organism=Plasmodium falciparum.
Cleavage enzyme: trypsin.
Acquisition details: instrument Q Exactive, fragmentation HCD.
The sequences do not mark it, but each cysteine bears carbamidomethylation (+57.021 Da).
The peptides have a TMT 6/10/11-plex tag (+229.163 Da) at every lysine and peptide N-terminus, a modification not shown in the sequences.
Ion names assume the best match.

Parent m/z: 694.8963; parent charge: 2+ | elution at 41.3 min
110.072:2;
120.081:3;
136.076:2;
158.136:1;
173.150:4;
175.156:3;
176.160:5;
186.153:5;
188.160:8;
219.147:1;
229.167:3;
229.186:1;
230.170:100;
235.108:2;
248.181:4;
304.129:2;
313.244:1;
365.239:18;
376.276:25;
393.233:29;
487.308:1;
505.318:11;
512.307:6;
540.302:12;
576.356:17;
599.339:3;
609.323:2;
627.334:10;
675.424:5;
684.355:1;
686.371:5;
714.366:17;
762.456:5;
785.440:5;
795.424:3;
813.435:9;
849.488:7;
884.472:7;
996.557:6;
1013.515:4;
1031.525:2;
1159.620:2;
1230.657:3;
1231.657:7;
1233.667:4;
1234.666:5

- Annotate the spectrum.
  immonium F 120.081
immonium Y 136.076
whole tag 230.170
internal FS 235.108
a1 365.239
y1 376.276
b1 393.233
y2-H2O 487.308
y2 505.318
a2 512.307
b2 540.302
y3 576.356
a3 599.339
b3-H2O 609.323
b3 627.334
y4 675.424
a4 686.371
b4 714.366
y5 762.456
a5 785.440
b5-H2O 795.424
b5 813.435
y6 849.488
b6 884.472
y7 996.557
b7 1013.515

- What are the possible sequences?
  YFSSVAEK - 0.99

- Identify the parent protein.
  60S ribosomal protein L27a, putative (PF3D7_0618300, C6KT23), residues 128 to 135.

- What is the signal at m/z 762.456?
  What appears at m/z 762.456 is y5, namely the last 5 residues (SVAEK), charge 1+.

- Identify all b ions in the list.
  b1, b2, b3, b4, b5, b6 and b7.

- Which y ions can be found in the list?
  y1, y2, y3, y4, y5, y6 and y7.